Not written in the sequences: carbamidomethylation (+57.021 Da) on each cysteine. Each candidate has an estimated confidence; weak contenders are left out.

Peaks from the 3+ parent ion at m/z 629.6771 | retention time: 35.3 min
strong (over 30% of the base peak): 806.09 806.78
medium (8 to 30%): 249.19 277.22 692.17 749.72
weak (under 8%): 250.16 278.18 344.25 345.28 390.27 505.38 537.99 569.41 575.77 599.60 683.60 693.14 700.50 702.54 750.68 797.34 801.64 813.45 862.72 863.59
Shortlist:
- YILDQGASLILMSHLGR: 0.99
Mods: none; Mass error: +0.6 ppm; Explained intensity: 54%; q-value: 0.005; Protein match: Phosphoglycerate kinase (pgk, A0ABT5URA6); Protein's organism: Eubacterium limosum; Neutral mass: 1886.009 Da; Residues the ladder does not order: Q5-R17
Peak assignments:
mz,ion
249.19,a2
277.22,b2
692.17,y13++
749.72,y14++
806.09,y15++
862.72,y16++

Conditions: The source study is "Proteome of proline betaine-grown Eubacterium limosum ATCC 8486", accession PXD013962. The biological source of the sample is Eubacterium limosum. Anaerobic cultures harvested at OD600 0.45; cryogrinding, RIPA and urea/thiourea lysis, TCA precipitation, trypsin digestion; 2D LC (high-pH C18, 8 fractions, then low-pH C18) on Orbitrap Fusion with CID/ETD ion-trap MS2. Experimental condition: strain: ATCC 8486; material: cells; medium: defined medium with 50 mM proline betaine; treatment: growth substrate proline betaine. Proteins were digested with trypsin. Instrument | Orbitrap Fusion. Fragment masses are of low resolution, good to about 0.5 m/z.